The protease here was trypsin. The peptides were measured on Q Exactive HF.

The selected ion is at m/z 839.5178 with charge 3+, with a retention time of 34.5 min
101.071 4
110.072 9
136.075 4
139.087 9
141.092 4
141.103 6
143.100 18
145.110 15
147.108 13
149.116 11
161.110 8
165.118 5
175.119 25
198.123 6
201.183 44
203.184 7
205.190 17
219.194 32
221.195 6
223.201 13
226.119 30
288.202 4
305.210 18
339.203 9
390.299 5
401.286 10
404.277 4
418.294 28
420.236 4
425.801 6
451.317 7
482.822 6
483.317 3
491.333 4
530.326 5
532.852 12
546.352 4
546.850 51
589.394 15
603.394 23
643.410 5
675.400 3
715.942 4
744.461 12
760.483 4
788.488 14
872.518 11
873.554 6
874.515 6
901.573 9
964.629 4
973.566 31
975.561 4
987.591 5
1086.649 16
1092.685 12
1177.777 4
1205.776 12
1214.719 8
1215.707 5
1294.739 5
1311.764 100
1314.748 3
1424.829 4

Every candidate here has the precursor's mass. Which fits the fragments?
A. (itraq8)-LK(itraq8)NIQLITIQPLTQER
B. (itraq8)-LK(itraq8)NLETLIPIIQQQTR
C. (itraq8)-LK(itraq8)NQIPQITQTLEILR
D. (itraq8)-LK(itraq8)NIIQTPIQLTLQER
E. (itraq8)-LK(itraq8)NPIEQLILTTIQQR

Answer: C
Matched b and y ion counts: 8 for A, 5 for B, 21 for C, 5 for D and 5 for E.

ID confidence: 99%
Fragment assignments: 175.119 = y1 | 288.202 = y2 | 401.286 = y3 | 530.326 = y4 | 643.410 = y5 | 744.461 = y6 | 872.518 = y7 | 973.566 = y8 | 1086.649 = y9 | 1214.719 = y10 | 1311.764 = y11 | 1424.829 = y12 | 418.294 = b1 | 425.801 = b2^2+ | 964.629 = b3 | 482.822 = b3^2+ | 1092.685 = b4 | 546.850 = b4^2+ | 1205.776 = b5 | 603.394 = b5^2+ | 715.942 = b7^2+ | 1294.739 = y11-17 | 390.299 = a1 | 1177.777 = a5 | 198.123 = int(PQ-28) | 226.119 = int(PQ) | 339.203 = int(QIP) | 788.488 = int(K(itraq8)NQI) | 101.071 = immonium Q | 305.210 = tag ion